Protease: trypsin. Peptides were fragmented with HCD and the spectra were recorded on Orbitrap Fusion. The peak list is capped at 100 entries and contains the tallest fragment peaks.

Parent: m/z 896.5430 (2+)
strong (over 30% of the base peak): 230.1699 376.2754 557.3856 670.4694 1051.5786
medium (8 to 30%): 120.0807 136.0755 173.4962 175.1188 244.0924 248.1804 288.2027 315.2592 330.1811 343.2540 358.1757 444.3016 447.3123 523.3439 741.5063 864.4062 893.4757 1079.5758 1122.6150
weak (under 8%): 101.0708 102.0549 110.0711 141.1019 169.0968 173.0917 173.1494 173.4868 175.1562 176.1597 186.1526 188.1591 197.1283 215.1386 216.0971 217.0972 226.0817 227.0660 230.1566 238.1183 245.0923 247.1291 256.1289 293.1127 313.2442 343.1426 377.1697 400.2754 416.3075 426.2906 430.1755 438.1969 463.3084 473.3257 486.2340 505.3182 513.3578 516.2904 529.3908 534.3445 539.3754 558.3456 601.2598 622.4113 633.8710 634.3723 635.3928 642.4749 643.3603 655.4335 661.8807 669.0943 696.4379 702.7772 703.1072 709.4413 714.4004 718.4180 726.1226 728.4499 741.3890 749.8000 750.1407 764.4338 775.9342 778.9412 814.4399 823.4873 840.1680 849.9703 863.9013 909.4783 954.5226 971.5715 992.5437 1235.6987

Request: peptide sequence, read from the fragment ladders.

Neutral precursor mass: 1791.071 Da, from m/z 896.5430 at charge 2+.

From a start of water plus a proton (19.018), the y ions read from the C-terminal end:
y1 376.2754: +357.2576 = K(+229.16)
y2 523.3439: +147.0685 = F
y3 622.4113: +99.0674 = V
y4 709.4413: +87.0300 = S
y5 823.4873: +114.0460 = N
y6 954.5226: +131.0353 = M
y7 1051.5786: +97.0560 = P
y8 1122.6150: +71.0364 = A
y9 1235.6987: +113.0837 = L/I
MH+ - last y ion: 556.38 = unidentified residues

b series (read from the N-terminus; start 1.007, a proton):
b1 343.2540: +342.2467 = L/I with the terminal +229.16
b2 444.3016: +101.0476 = T
b3 557.3856: +113.0840 = L/I
b4 670.4694: +113.0838 = L/I
b5 741.5063: +71.0369 = A

The peptide assignment is [TMT6plex]-LTLLAPMNSVFK[TMT6plex], for which the calculated mass is 1791.073 Da. The ladders do not distinguish L from I.

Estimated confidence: 99%
Ion assignments:
376.2754  y1 +K[TMT6plex]
523.3439  y2 +F
622.4113  y3 +V
709.4413  y4 +S
823.4873  y5 +N
954.5226  y6 +M
1051.5786  y7 +P
1122.6150  y8 +A
1235.6987  y9 +L
343.2540  b1 +[TMT6plex]-L
444.3016  b2 +T
557.3856  b3 +L
670.4694  b4 +L
741.5063  b5 +A
426.2906  b2-18
539.3754  b3-18
315.2592  a1
416.3075  a2
529.3908  a3
642.4749  a4
141.1019  int AP-28
169.0968  int AP
197.1283  int TL-18
215.1386  int TL
343.1426  int PMN
430.1755  int PMNS
120.0807  immonium F
230.1699  cleaved tag